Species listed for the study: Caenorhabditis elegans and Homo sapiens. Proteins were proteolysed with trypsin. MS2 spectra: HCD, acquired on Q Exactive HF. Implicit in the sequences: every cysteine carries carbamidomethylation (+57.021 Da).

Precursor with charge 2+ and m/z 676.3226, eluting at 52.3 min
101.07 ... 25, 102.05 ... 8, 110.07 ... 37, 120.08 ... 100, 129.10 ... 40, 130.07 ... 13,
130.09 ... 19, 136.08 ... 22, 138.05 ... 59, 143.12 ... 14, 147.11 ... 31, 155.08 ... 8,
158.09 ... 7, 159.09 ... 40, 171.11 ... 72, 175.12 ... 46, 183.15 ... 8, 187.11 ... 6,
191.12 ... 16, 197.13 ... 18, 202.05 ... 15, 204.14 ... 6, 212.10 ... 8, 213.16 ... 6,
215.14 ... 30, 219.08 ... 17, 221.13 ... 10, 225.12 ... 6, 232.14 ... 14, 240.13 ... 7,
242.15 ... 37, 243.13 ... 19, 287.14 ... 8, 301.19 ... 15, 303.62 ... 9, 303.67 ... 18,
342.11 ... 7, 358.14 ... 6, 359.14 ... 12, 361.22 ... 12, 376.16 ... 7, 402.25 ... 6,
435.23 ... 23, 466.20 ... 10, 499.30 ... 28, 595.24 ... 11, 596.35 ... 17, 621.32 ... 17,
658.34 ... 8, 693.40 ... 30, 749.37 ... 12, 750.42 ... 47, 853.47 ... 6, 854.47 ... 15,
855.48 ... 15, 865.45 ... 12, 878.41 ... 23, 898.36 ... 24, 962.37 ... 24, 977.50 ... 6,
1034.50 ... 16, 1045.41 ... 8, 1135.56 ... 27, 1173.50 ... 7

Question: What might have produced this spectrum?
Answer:
1. WGDQDGPPPGLGR (prob. 99%)

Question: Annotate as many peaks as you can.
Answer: {"101.07": "Q immonium", "158.09": "y1-NH3", "159.09": "W immonium", "175.12": "y1", "232.14": "y2", "359.14": "b3", "402.25": "y4", "499.30": "y5", "596.35": "y6", "693.40": "y7", "750.42": "y8", "865.45": "y9"}
Further peaks fit a co-eluting peptide: AM(+15.99)TGVEQWPYR (2+), giving b2 219.08, y3 435.23, y4 621.32, y5 749.37, y6 878.41, y8 1034.50, y9 1135.56